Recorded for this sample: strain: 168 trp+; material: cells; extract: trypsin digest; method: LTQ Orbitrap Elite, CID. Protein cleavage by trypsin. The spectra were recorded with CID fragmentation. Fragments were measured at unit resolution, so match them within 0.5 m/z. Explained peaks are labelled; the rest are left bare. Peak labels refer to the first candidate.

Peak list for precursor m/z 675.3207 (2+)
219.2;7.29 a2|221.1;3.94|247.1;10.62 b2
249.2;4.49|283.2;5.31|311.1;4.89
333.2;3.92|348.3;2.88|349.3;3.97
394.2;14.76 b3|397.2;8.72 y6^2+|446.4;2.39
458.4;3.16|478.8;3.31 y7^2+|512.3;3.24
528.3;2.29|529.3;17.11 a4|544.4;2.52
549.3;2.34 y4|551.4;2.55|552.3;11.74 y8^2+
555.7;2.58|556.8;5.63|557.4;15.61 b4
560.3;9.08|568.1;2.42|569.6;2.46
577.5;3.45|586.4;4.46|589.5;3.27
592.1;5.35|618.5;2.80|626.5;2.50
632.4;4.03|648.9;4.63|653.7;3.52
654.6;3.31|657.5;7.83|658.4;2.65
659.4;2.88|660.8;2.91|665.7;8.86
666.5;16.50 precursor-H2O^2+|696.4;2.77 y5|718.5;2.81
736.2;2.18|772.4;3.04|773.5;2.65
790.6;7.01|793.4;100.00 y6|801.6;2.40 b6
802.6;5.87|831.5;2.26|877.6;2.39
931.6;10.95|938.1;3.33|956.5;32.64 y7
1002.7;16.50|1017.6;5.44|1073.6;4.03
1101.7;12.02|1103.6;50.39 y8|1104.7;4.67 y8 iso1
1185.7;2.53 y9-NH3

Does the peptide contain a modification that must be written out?
No reportable modification.

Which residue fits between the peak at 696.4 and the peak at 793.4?
Difference 97.0, in line with proline (P) (residue mass 97.1).

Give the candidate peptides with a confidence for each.
FVFYPFNEMR (0.99)

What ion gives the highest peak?
Ion y6 is the peak at m/z 793.4: the last 6 residues (PFNEMR), charge 1+.